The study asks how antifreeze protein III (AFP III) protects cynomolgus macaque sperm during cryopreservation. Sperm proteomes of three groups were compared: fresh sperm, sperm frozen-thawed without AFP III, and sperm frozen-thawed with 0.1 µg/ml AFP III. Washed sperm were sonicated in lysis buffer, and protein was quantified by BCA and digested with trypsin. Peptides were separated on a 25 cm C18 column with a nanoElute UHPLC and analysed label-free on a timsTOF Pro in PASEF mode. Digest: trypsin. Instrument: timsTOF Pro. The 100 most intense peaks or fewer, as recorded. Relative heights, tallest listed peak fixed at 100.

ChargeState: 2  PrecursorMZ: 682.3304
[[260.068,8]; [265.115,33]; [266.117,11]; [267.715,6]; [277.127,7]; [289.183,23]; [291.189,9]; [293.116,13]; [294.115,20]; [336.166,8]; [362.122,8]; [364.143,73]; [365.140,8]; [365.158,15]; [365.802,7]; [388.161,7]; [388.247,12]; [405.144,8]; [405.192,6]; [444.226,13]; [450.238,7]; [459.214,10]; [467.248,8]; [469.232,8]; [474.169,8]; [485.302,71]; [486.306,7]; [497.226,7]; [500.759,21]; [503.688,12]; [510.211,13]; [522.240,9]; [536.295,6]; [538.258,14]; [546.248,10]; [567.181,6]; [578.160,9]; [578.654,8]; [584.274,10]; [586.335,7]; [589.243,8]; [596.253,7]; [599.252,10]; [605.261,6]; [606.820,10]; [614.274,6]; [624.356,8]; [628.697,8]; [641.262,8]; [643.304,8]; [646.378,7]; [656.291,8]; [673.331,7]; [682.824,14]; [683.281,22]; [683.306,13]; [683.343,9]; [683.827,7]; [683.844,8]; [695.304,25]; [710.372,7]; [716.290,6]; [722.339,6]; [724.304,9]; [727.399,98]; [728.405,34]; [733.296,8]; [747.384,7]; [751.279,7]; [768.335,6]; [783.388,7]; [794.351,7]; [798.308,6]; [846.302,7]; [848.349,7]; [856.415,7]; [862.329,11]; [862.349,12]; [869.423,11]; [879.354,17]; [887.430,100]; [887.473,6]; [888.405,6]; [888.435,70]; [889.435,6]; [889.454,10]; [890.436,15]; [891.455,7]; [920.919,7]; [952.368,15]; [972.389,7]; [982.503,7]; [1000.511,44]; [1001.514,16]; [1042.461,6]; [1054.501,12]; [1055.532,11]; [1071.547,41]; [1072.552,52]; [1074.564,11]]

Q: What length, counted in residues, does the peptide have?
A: Length: 12 residues.

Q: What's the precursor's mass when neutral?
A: 1362.646 Da = 2 × (m/z − 1.00728).

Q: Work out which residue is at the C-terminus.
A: Lysine, symbol K.

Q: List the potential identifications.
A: YEAIC(cam)NQPVAAK - 99%

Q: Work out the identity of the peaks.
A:
- 265.12: a2
- 266.12: a2 iso1
- 289.18: y3
- 364.14: b3
- 388.16: int IC(cam)N
- 388.25: y4
- 459.21: b4-H2O
- 485.30: y5
- 486.31: y5 iso1
- 500.76: y9^2
- 710.37: y7-NH3
- 727.40: y7
- 728.41: y7 iso1
- 862.33: b7-NH3
- 879.35: b7
- 887.43: y8
- 888.44: y8 iso1
- 889.44: y8 iso2
- 1000.51: y9
- 1001.51: y9 iso1
- 1071.55: y10
- 1072.55: y10 iso1

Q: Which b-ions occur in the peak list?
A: b3 and b7.